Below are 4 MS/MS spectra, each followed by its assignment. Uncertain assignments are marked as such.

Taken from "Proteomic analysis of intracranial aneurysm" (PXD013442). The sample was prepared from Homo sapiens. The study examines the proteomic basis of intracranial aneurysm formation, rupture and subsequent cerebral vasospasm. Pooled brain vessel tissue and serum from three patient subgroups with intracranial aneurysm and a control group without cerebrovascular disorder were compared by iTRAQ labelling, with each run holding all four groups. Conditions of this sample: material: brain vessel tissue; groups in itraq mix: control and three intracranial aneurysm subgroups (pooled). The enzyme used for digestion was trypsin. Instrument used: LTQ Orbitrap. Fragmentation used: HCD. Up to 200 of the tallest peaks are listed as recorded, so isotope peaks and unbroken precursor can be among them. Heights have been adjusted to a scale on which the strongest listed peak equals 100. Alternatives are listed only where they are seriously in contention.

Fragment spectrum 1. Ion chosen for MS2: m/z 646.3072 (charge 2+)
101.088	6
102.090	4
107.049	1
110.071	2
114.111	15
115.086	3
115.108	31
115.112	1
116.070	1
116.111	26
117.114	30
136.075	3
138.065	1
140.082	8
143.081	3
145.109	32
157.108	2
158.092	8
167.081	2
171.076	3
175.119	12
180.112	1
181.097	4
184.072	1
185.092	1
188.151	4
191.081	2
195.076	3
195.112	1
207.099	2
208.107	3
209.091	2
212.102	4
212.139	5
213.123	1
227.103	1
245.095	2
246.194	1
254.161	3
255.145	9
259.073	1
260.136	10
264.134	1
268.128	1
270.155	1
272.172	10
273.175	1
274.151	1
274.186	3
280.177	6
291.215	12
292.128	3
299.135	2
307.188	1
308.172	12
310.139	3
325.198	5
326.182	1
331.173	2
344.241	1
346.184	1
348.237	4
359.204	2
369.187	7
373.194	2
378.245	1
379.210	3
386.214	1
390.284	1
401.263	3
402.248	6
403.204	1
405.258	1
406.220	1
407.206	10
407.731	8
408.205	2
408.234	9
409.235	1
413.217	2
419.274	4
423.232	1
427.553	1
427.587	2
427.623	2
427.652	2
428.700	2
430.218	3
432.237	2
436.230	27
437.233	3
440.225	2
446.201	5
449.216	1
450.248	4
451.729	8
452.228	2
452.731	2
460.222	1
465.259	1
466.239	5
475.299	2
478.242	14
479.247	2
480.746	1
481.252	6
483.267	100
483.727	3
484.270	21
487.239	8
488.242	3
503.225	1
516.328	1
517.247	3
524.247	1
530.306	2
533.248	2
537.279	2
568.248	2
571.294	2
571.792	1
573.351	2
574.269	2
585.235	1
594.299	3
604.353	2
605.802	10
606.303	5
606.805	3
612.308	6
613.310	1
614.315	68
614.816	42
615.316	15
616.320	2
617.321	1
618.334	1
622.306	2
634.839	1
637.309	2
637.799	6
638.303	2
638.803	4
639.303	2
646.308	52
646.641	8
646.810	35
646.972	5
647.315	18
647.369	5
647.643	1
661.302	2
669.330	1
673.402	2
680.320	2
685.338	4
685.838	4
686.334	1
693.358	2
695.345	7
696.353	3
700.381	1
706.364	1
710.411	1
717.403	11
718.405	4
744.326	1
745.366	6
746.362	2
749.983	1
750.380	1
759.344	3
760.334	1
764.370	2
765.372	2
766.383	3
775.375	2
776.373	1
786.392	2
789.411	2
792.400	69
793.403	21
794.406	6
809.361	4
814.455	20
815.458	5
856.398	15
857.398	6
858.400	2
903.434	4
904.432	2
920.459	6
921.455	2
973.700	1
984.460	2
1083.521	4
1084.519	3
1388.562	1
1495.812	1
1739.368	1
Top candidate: [+144.1021]-YQPM[+15.9949]EPNPR - probable
Error: -11.6 ppm
Fragment matches: 114.11 [reporter ion]; 115.11 [reporter ion]; 115.11 [reporter ion]; 116.11 [reporter ion]; 117.11 [reporter ion]; 136.08 [imm. Y]; 145.11 [tag ion]; 157.11 [y1-H2O]; 158.09 [y1-NH3]; 175.12 [y1]; 254.16 [y2-H2O]; 255.15 [y2-NH3]; 272.17 [y2]; 273.18 [y2 isotope]; 280.18 [a1]; 308.17 [b1]; 369.19 [y3-NH3]; 386.21 [y3]; 408.23 [a2]; 409.24 [a2 isotope]; 428.70 [y7(2+)]; 436.23 [b2]; 437.23 [b2 isotope]; 465.26 [y4-H2O]; 466.24 [y4-NH3]; 483.27 [y4]; 483.73 [y8-H2O(2+)]; 484.27 [y4 isotope]; 585.24 [internal PM[+15.9949]EPN]; 594.30 [y5-H2O]; 612.31 [y5]; 613.31 [y5 isotope]; 614.32 [precursor-CH4SO(2+)]; 614.82 [precursor-CH4SO(2+) isotope]; 615.32 [precursor-CH4SO(2+) 2nd isotope]; 616.32 [b4-CH4SO]; 617.32 [b4-CH4SO isotope]; 637.31 [precursor-H2O(2+)]; 637.80 [precursor-NH3(2+)]; 638.30 [precursor-NH3(2+) isotope]; 680.32 [b4]; 695.35 [y6-CH4SO]; 696.35 [y6-CH4SO isotope]; 745.37 [b5-CH4SO]; 746.36 [b5-CH4SO isotope]; 759.34 [y6]; 792.40 [y7-CH4SO]; 793.40 [y7-CH4SO isotope]; 794.41 [y7-CH4SO 2nd isotope]; 809.36 [b5]; 856.40 [y7]; 857.40 [y7 isotope]; 858.40 [y7 2nd isotope]; 920.46 [y8-CH4SO]; 921.46 [y8-CH4SO isotope]; 984.46 [y8]

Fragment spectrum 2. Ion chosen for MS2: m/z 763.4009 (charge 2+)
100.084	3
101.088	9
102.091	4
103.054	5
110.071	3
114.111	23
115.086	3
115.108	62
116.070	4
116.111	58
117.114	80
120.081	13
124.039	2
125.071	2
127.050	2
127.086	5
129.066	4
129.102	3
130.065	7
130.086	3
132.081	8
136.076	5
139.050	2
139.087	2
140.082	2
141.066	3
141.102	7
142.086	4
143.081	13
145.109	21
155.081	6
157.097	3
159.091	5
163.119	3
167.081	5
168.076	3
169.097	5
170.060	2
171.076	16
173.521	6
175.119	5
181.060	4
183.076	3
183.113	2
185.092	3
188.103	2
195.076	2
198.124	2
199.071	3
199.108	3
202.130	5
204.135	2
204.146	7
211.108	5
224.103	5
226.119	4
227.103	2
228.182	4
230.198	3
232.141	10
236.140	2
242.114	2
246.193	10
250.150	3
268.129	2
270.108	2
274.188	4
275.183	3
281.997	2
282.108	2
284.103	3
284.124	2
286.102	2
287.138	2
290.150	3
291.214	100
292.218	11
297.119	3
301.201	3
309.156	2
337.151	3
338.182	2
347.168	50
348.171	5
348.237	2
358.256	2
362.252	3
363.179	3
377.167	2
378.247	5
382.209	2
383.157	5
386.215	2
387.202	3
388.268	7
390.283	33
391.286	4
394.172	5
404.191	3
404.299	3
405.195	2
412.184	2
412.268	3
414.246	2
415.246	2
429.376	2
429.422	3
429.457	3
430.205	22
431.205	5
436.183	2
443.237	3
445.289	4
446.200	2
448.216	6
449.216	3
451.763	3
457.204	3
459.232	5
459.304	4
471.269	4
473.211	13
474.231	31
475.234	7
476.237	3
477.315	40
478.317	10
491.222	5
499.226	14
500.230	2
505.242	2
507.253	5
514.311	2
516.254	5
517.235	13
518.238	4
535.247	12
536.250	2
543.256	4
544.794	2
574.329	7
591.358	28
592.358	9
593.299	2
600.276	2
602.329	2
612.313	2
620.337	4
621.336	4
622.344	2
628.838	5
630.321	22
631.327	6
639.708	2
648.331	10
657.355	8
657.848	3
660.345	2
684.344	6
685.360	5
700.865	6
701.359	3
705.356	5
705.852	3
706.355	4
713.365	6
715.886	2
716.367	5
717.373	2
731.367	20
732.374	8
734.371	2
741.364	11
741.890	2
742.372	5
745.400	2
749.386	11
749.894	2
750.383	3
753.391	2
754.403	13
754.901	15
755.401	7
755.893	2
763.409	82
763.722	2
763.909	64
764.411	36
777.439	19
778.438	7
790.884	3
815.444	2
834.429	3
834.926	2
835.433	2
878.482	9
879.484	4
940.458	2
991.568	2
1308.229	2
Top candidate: [+144.1021]-SDTSLTWNSVK[+144.1021] - confident
Error: -10.2 ppm
Fragment matches: 114.11 [reporter ion]; 115.11 [reporter ion]; 116.11 [reporter ion]; 117.11 [reporter ion]; 145.11 [tag ion]; 159.09 [imm. W]; 204.15 [a1]; 232.14 [b1]; 274.19 [y1-NH3]; 291.21 [y1]; 292.22 [y1 isotope]; 347.17 [b2]; 348.17 [b2 isotope]; 390.28 [y2]; 391.29 [y2 isotope]; 430.21 [b3-H2O]; 431.21 [b3-H2O isotope]; 448.22 [b3]; 449.22 [b3 isotope]; 459.30 [y3-H2O]; 477.32 [y3]; 478.32 [y3 isotope]; 507.25 [a4]; 517.24 [b4-H2O]; 518.24 [b4-H2O isotope]; 535.25 [b4]; 536.25 [b4 isotope]; 574.33 [y4-NH3]; 591.36 [y4]; 592.36 [y4 isotope]; 620.34 [a5]; 630.32 [b5-H2O]; 631.33 [b5-H2O isotope]; 648.33 [b5]; 731.37 [b6-H2O]; 732.37 [b6-H2O isotope]; 754.40 [precursor-H2O(2+)]; 754.90 [precursor-NH3(2+)]; 755.40 [precursor-NH3(2+) isotope]; 763.41 [precursor(2+)]; 763.91 [precursor(2+) isotope]; 764.41 [precursor(2+) 2nd isotope]; 777.44 [y5]; 778.44 [y5 isotope]; 878.48 [y6]; 879.48 [y6 isotope]; 991.57 [y7]

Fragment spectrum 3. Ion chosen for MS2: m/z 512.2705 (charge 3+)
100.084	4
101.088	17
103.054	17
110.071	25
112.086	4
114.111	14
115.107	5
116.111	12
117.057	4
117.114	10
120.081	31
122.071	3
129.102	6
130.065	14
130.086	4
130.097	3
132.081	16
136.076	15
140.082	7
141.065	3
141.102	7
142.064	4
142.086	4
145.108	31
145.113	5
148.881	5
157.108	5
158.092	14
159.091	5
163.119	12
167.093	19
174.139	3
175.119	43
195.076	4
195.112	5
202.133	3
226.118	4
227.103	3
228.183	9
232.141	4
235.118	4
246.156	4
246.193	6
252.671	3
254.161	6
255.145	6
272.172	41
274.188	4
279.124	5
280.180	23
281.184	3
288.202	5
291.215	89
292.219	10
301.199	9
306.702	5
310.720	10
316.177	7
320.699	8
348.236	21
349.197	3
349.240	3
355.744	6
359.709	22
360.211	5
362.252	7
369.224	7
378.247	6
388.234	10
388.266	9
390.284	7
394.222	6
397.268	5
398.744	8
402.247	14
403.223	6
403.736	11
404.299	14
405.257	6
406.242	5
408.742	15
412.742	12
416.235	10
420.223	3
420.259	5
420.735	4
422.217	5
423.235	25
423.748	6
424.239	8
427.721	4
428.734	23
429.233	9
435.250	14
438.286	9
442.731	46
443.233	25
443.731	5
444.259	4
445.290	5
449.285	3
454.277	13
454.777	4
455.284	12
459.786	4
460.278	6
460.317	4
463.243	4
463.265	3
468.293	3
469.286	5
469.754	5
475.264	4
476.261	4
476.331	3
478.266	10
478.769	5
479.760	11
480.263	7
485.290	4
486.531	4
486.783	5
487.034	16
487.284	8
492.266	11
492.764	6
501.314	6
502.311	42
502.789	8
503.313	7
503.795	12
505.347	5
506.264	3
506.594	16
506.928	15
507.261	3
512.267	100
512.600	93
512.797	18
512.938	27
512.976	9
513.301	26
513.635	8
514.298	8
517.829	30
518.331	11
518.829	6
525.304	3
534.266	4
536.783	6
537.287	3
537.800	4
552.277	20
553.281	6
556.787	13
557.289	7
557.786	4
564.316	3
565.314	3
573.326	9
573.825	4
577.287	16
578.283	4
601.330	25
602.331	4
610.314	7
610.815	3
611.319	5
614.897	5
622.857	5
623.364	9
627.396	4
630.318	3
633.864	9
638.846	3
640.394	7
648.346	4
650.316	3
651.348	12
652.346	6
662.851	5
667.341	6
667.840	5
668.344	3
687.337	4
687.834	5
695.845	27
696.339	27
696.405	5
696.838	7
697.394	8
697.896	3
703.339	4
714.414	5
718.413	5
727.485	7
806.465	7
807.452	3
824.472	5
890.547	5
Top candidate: unidentified

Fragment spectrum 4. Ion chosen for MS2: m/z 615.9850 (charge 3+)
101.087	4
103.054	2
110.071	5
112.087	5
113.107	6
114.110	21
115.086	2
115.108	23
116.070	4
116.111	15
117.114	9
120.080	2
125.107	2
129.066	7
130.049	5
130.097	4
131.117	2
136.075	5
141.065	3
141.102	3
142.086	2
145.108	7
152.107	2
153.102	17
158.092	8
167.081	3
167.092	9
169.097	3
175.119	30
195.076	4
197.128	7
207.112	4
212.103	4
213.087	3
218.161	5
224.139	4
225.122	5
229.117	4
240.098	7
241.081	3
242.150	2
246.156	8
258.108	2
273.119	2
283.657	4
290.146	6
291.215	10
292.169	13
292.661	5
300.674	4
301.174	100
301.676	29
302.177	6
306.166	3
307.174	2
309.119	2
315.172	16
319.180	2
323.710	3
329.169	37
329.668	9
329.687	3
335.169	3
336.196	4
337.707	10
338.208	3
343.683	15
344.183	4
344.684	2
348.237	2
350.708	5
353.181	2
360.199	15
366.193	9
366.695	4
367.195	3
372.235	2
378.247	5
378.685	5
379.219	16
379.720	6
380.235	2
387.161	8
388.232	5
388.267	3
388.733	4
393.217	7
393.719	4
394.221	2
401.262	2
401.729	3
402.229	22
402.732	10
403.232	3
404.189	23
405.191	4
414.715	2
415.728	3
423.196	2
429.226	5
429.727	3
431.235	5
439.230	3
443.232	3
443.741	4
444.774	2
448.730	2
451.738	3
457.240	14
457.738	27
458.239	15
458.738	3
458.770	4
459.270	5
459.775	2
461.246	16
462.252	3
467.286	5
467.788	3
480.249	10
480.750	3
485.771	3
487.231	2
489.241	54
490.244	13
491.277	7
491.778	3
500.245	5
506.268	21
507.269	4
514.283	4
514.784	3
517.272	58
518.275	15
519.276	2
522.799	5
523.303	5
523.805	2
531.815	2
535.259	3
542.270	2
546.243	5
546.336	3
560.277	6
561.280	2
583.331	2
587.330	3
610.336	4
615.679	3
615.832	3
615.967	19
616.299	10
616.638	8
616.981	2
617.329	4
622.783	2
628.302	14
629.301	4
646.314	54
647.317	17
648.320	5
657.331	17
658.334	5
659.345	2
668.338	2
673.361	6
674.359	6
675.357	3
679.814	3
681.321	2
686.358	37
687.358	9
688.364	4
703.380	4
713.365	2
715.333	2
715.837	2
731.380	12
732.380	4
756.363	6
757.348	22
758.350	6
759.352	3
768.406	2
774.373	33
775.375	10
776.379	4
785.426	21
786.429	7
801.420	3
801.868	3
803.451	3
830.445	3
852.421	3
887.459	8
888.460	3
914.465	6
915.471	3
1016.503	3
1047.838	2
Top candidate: no reliable match